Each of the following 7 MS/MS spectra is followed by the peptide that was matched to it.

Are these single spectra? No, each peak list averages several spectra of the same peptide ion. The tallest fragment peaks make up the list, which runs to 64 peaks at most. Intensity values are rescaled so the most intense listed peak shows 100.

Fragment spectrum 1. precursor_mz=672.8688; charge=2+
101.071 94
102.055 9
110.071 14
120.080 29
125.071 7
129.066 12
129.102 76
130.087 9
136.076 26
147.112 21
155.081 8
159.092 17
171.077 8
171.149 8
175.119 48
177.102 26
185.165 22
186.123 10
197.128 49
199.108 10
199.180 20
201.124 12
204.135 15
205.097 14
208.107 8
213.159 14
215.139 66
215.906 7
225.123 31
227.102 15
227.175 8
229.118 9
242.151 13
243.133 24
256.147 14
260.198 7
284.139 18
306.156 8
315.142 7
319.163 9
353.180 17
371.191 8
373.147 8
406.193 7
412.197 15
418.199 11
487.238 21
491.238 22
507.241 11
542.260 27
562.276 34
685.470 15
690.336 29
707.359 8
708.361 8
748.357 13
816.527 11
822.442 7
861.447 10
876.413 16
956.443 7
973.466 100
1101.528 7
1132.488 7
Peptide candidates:
* IDDGQMGVILKR (confidence 90%)
Fragment annotation:
ion	m/z
imm(Q)	101.07
y1	175.12
y6	685.47
a2	201.12
y7	816.53
b2	229.12

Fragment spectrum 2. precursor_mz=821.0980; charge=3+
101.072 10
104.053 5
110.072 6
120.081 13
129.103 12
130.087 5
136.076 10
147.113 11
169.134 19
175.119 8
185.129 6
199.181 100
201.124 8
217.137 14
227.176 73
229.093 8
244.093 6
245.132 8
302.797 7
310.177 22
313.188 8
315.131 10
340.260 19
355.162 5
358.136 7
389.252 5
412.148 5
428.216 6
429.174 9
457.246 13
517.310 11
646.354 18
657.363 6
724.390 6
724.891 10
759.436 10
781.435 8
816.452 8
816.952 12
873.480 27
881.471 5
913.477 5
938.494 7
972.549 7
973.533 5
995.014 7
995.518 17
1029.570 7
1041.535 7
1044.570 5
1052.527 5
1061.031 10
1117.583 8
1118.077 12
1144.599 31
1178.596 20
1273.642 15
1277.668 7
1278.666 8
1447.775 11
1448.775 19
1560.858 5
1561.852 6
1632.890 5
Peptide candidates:
* IILMN(+0.98)N(+0.98)EALGLVHQQQSLFYK (confidence 99%)
Fragment annotation:
ion	m/z
a2	199.18
b2	227.18
y2	310.18
y9	1178.60
b3	340.26
internal LM-CO	217.14
y3	457.25
imm(F)	120.08
y14²⁺ M+1	816.95
y1-H2O	129.10
y1	147.11
y12	1447.78
imm(Q)	101.07
imm(Y)	136.08
internal LM	245.13
y10 M+1	1278.67
y14²⁺	816.45
internal SL	201.12
y10	1277.67
y16²⁺	938.49
y8	1041.54
y5	657.36
y13 M+1	1561.85
imm(H)	110.07
internal AL	185.13
y12²⁺	724.39
y1-NH3	130.09
y7	913.48
imm(M)	104.05
y13	1560.86

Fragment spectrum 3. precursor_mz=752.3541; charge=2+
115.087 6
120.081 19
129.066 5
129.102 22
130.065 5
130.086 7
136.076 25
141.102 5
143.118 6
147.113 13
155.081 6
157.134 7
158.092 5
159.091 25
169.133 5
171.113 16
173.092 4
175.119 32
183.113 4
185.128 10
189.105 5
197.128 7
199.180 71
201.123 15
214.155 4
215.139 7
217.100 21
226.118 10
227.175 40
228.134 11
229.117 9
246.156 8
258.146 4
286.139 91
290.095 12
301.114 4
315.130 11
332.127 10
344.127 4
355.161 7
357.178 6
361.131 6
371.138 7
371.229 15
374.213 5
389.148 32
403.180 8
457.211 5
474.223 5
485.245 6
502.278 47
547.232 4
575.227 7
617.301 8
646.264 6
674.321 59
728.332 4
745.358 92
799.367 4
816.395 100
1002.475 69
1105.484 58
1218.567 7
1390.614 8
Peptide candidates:
* IGDLCWAAGDQQAR (confidence 99%)
Fragment annotation:
ion	m/z
y8	816.40
y7	745.36
b3	286.14
y6	674.32
y10	1105.48
y4	502.28
internal GDLC	389.15
y1	175.12
imm(W)	159.09
internal LC	217.10
b2	171.11
internal DL-CO	201.12
internal CW	290.10
internal AAGD	315.13
internal DLC	332.13
internal DL	229.12
internal LCW	403.18
y13	1390.61
y5	617.30
y2	246.16
y11	1218.57
internal CWA	361.13
a2	143.12
y4-NH3	485.25
internal LCWA	474.22
internal LC-CO	189.11
internal AG	129.07
y3	374.21
y1-NH3	158.09
y7-NH3	728.33
a3	258.15
internal GDQ	301.11
y8-NH3	799.37

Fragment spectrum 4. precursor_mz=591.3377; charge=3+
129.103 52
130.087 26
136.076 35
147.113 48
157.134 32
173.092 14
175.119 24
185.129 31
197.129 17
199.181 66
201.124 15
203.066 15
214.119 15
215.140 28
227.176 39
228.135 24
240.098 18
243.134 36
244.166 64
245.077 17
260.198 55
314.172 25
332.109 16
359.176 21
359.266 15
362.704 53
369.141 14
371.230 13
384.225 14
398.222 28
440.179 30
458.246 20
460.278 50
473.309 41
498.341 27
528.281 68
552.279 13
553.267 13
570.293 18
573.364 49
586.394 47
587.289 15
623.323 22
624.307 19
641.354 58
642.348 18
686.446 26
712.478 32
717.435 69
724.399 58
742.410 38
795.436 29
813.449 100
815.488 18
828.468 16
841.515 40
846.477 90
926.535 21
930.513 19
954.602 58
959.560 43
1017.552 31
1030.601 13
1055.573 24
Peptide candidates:
* KGAEAALTALEMINVLK (confidence 99%)
Fragment annotation:
ion	m/z
b9	813.45
y7	846.48
y6	717.44
b6	528.28
b8-H2O	724.40
y2	260.20
b8-H2O²⁺	362.70
y1-H2O	129.10
y1	147.11
y5	586.39
y8	959.56
y4	473.31
b8	742.41
internal LE	243.13
internal AL-CO	157.13
internal AL	185.13
b9-H2O	795.44
b9-H2O²⁺	398.22
internal LT	215.14
y1-NH3	130.09
internal ALE	314.17
internal IN	228.14
b11	1055.57
b10	926.54
internal MIN	359.18
internal MINV	458.25
internal LT-H2O	197.13
y7-H2O	828.47
internal NV	214.12
y3	359.27
internal TA	173.09
y9	1030.60

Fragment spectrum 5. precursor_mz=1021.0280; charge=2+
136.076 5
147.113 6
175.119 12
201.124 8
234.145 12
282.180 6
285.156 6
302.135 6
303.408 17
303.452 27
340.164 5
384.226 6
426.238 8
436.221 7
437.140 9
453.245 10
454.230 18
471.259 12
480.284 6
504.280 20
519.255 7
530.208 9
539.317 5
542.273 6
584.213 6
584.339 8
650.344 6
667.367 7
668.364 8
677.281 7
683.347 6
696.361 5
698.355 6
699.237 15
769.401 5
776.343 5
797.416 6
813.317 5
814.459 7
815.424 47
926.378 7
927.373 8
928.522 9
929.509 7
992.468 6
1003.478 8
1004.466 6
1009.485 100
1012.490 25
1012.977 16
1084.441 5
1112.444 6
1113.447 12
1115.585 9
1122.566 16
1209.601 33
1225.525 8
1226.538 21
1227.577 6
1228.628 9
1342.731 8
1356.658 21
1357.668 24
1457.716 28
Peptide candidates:
* ISVGNLTFSLPSETDFVSK (confidence 99%)
Fragment annotation:
ion	m/z
y9	1009.49
b8-NH3	815.42
y11	1209.60
y13	1457.72
y12 M+1	1357.67
y12	1356.66
b5-NH3	454.23
y10	1122.57
y2	234.15
b5	471.26
b5-H2O	453.25
internal PSETD	530.21
b6	584.34
b2	201.12
b7-NH3	668.36
b7-H2O	667.37
internal PSETDF	677.28
b8-H2O	814.46
internal GNL	285.16
y9-NH3	992.47
y4	480.28
y1	147.11
internal VGNL	384.23
b3-H2O	282.18
y6	696.36

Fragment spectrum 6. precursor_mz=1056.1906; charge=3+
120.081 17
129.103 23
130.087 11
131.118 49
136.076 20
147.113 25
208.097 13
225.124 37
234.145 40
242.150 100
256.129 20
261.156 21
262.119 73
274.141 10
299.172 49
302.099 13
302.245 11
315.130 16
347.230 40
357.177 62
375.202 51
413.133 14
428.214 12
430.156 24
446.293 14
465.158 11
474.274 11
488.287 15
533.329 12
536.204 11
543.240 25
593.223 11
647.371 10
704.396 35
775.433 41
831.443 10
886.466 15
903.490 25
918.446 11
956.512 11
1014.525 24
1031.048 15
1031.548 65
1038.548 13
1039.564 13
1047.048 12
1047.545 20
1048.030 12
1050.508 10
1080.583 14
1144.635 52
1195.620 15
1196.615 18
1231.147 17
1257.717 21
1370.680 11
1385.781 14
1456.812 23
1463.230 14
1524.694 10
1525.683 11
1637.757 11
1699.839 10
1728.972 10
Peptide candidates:
* IQDADYATEVSN(+0.98)MSKAQIIQQAGN(+0.98)SVLAKA (confidence 85%)
* something else (confidence 15%)
Fragment annotation:
ion	m/z
b2	242.15
b3	357.18
b2-NH3	225.12
b5	543.24
internal QDAD	430.16
imm(Y)	136.08
y24²⁺	1231.15
internal QDA	315.13
y23²⁺	1195.62
y20²⁺	1031.05
y28²⁺	1463.23
y21²⁺	1080.58
internal DAD	302.10
b4	428.21
internal DADY	465.16
b15-NH3	1637.76
b17-H2O²⁺	918.45
precursor-NH3³⁺	1050.51
y9	831.44

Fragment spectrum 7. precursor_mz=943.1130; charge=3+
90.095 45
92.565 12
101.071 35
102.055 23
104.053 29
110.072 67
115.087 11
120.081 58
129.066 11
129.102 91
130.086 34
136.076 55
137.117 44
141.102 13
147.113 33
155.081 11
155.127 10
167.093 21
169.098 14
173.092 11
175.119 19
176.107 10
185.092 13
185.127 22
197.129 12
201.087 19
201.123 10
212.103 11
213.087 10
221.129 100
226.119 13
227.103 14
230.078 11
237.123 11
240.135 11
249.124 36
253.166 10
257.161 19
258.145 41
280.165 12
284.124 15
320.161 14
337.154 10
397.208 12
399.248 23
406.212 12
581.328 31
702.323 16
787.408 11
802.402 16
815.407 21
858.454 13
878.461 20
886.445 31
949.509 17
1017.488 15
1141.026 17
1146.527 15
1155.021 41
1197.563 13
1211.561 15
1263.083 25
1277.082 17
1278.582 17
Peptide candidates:
* IRDEMGLAMEEGC(+57.02)GIYRTPELMQK (confidence 90%)
Fragment annotation:
ion	m/z
y1-H2O	129.10
imm(Y)	136.08
y2-NH3	258.15
b20²⁺	1155.02
b4-NH3²⁺	249.12
imm(Q)	101.07
y1-NH3	130.09
y1	147.11
b8	886.45
imm(M)	104.05
imm(E)	102.06
b7	815.41
y2-H2O	257.16
b22²⁺	1277.08
b6	702.32
b21²⁺	1211.56
b10	1146.53
b9	1017.49
a8	858.45
y3	406.21
a7	787.41
b2-NH3	253.17

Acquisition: Organism(s): Escherichia coli. Fragmentation technique: HCD.